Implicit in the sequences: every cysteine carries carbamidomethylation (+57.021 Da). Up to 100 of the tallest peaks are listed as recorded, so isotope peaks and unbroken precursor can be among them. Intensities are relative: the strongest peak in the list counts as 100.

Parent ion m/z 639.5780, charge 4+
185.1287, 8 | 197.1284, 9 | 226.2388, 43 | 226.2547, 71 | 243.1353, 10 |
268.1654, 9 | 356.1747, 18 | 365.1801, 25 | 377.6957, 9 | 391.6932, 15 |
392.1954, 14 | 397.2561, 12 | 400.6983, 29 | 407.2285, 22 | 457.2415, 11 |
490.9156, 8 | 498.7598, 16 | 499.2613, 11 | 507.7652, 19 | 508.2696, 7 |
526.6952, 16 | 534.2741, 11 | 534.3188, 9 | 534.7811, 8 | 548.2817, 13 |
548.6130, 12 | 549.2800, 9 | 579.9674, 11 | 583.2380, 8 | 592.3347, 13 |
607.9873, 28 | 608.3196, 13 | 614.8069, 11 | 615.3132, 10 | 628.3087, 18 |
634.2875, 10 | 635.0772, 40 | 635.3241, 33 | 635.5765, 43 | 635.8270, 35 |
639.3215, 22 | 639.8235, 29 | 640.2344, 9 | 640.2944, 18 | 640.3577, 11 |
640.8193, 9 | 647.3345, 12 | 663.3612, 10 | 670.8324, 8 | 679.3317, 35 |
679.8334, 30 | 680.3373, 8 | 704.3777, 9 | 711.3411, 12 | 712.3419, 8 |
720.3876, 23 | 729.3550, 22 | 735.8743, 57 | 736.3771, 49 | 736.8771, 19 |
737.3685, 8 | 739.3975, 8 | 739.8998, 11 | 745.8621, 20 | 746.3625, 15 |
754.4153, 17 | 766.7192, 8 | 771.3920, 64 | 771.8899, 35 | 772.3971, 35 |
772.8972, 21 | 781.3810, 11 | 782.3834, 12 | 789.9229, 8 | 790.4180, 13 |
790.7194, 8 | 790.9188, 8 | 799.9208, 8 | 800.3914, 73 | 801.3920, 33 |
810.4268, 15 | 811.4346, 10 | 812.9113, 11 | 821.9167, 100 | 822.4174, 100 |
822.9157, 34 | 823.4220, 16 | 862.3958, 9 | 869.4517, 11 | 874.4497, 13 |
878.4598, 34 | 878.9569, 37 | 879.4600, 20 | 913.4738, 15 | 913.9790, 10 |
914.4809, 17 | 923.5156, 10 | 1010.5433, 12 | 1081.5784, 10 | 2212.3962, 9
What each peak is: 397.2561 -> y3+ +HLK, 534.3188 -> y4+ +H, 663.3612 -> y5+ +E, 810.4268 -> y6+ +F, 923.5156 -> y7+ +L, 1010.5433 -> y8+ +S, 1081.5784 -> y9+ +A, 614.8069 -> y10++ +M[Oxidation], 679.3317 -> y11++ +E, 735.8743 -> y12++ +L, 490.9156 -> y12+++, 771.3920 -> y13++ +A, 821.9167 -> y14++ +T, 548.2817 -> y14+++, 878.4598 -> y15++ +L, 628.3087 -> b7+, 729.3550 -> b8+ +T, 365.1801 -> b8++, 800.3914 -> b9+ +A, 400.6983 -> b9++, 913.4738 -> b10+ +L, 457.2415 -> b10++, 507.7652 -> b11++ +T, 647.3345 -> y11-CH4SO++, 739.3975 -> y13-CH4SO++, 789.9229 -> y14-CH4SO++, 812.9113 -> y14-H2O++, 869.4517 -> y15-H2O++, 711.3411 -> b8-H2O+, 356.1747 -> b8-H2O++, 782.3834 -> b9-H2O+, 391.6932 -> b9-H2O++, 498.7598 -> b11-H2O++, 534.2741 -> b12-H2O++, 772.3971 -> a9+, 635.0772 -> precursor-H2O++++, 635.3241 -> precursor-NH3++++, 185.1287 -> int AL, 243.1353 -> int LE, 392.1954 -> b9-H2O++ iso1, 499.2613 -> b11-H2O++ iso1, 508.2696 -> b11++ iso1, 548.6130 -> y14+++ iso1, 615.3132 -> y10++ iso1, 635.5765 -> precursor-NH3++++ iso1, 635.8270 -> precursor-NH3++++ iso2, 679.8334 -> y11++ iso1, 680.3373 -> y11++ iso2, 712.3419 -> b8-H2O+ iso1, 736.3771 -> y12++ iso1, 736.8771 -> y12++ iso2, 739.8998 -> y13-CH4SO++ iso1, 771.8899 -> y13++ iso1, 790.4180 -> y14-CH4SO++ iso1, 790.9188 -> y14-CH4SO++ iso2, 801.3920 -> b9+ iso1, 811.4346 -> y6+ iso1, 822.4174 -> y14++ iso1, 822.9157 -> y14++ iso2, 823.4220 -> y14++ iso3, 878.9569 -> y15++ iso1, 879.4600 -> y15++ iso2, 914.4809 -> b10+ iso1
Candidates: {"AGNKGAETALTALEM[Oxidation]ASLFEHHLK": "confident"}
Mods: oxidation on M15; Molecular formula: C111H179N31O36S; Calculated mass: 2554.2850 Da; Bond coverage: 15 of 23; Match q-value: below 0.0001; Neutral mass: 2554.283 Da

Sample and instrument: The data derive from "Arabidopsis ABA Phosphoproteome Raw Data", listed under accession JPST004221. The sample was sourced from Arabidopsis thaliana. Conditions of this sample: strain: Col-0; genotype: wild type; material: shoot; treatment: abscisic acid (ABA); dose: 50 µM; time: 90 min; extract: phosphopeptide enrichment (HAMMOC). The protease here was trypsin. Instrument: Q Exactive; fragmentation: HCD.